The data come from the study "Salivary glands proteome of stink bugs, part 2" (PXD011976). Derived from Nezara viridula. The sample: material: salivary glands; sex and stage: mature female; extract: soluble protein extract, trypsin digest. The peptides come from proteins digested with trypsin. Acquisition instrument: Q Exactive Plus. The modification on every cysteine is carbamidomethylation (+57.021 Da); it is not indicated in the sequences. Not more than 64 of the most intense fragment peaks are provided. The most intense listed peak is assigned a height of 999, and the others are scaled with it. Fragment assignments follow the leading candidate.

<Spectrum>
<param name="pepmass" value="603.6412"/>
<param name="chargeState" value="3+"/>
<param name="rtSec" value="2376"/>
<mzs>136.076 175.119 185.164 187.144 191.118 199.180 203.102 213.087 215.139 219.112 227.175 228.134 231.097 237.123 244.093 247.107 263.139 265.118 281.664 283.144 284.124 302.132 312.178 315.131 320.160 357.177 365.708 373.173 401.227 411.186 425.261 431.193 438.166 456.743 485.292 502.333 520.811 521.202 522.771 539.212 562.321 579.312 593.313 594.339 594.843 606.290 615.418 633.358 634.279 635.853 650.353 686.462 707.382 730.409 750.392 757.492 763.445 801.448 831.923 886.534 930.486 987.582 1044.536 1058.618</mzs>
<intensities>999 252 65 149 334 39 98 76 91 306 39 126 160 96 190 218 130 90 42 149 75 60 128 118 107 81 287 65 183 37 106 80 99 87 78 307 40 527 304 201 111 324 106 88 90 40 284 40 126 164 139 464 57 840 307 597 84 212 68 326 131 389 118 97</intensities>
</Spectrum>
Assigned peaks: 175.119 is y1; 312.178 is y2; 425.261 is y3; 562.321 is y4; 281.664 is y4 2+; 633.358 is y5; 730.409 is y6; 365.708 is y6 2+; 801.448 is y7; 401.227 is y7 2+; 930.486 is y8; 1044.536 is y9; 522.771 is y9 2+; 579.312 is y10 2+; 635.853 is y11 2+; 438.166 is b3; 539.212 is b4; 456.743 is y8-H2O 2+; 521.202 is b4-H2O; 247.107 is a2; 187.144 is internal-TL-CO; 199.180 is internal-LL-CO; 215.139 is internal-TL; 227.175 is internal-LL; 228.134 is internal-LN; 237.123 is internal-YT-CO; 244.093 is internal-NE; 265.118 is internal-YT; 315.131 is internal-NEA; 357.177 is internal-LNE; 136.076 is immonium Y
ID: [-17.0265]-QYYTLLNEAPAHLHR (99%)
Mods: cyclisation to pyroglutamate on the N-terminus | Elemental formula: C83H121N23O23 | Calculated monoisotopic mass: 1807.9006 Da | Error: +0.7 ppm | Share of listed intensity explained: 54% | Bonds covered: 12 of 14 | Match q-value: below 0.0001 | Source protein: Ras GTPase-activating protein-binding protein 2 (NEZAVI_LOCUS15270, A0A9P0HTX2) | Protein positions: 19-33
Likely interfering peptide: FATEAAITILR (2+, m/z 603.35): 219.112 is b2; 320.160 is b3; 502.333 is y4; 615.418 is y5; 757.492 is y7; 886.534 is y8; 987.582 is y9; 1058.618 is y10